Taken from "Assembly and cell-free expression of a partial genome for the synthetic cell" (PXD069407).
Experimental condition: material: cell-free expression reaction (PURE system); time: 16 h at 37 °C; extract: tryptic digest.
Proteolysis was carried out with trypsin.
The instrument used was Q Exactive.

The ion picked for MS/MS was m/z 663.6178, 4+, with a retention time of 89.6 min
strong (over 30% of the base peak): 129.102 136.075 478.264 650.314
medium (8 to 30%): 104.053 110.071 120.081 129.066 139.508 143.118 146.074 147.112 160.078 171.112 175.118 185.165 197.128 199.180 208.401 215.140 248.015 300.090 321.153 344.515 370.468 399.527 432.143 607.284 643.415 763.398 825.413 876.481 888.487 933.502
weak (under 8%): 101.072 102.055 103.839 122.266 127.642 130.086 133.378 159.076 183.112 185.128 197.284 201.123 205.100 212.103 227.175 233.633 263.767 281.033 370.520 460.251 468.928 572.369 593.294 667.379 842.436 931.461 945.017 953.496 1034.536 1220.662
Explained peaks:
  101.072 imm Q
  110.071 imm H
  120.081 imm F
  129.066 int(AG)
  129.102 y1-18
  130.086 y1-17
  143.118 int(VA-28)
  147.112 y1
  159.076 int(TG)
  171.112 int(VA)
  185.128 int(AL)
  197.128 int(PV)
  199.180 int(LI-28)
  227.175 int(LI)
  460.251 y4-18
  478.264 y4
  593.294 y5
  650.314 y6
  667.379 b12^2+
  763.398 y7
  825.413 b7
  876.481 y8
  888.487 b18^2+
  933.502 y9
  945.017 b19^2+
  953.496 b8
  1034.536 y10
  1220.662 b11
Proposed peptide: RFQQAGHKPVALVGGATGLIGDPSFK
Match confidence: strong
Runners-up: none close
Modifications: none | Elemental formula: C120H191N35O33 | Explained intensity: 58% | Precursor neutral mass: 2650.442 Da